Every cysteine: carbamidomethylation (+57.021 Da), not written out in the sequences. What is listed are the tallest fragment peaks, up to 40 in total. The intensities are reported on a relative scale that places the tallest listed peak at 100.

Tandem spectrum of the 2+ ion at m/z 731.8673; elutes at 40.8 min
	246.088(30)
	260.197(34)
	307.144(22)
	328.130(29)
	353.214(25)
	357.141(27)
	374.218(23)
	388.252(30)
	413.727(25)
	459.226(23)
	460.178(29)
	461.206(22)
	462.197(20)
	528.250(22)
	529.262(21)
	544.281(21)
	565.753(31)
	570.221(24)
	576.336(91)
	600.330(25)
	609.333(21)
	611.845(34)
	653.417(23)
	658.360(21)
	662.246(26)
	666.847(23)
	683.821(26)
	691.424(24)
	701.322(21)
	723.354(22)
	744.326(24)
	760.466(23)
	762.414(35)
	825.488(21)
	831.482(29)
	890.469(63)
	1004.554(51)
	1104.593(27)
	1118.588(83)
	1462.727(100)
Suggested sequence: MNVDLQSTWQLK
Chance of being right: 99%
Modified residues: none
Calculated mass: 1461.7286 Da
Mass error: -5.8 ppm
Intensity explained: 43%
Cleavages seen: 7 of 11
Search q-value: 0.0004
Protein match: TonB-dependent outer membrane receptor (CCNA_01155, A0A0H3C8S1)
Protein positions: 830-841
Organism: Caulobacter vibrioides
Observed mass: 1461.720 Da
Fragment assignments: b2 = 246.088 | y2 = 260.197 | b3-NH3 = 328.130 | y3 = 388.252 | b4 = 460.178 | y10-H2O^2 = 600.330 | y10^2 = 609.333 | y5-NH3 = 658.360 | b6 = 701.322 | prec-NH3^2 = 723.354 | y6 = 762.414 | y7 = 890.469 | y9 = 1118.588 | prec = 1462.727

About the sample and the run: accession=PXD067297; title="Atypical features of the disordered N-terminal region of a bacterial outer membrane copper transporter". In terms of species, the sample is from Caulobacter vibrioides NA1000. The sample: strain: NA1000; medium: PYE. Cleaved with trypsin. Acquisition instrument: timsTOF Pro.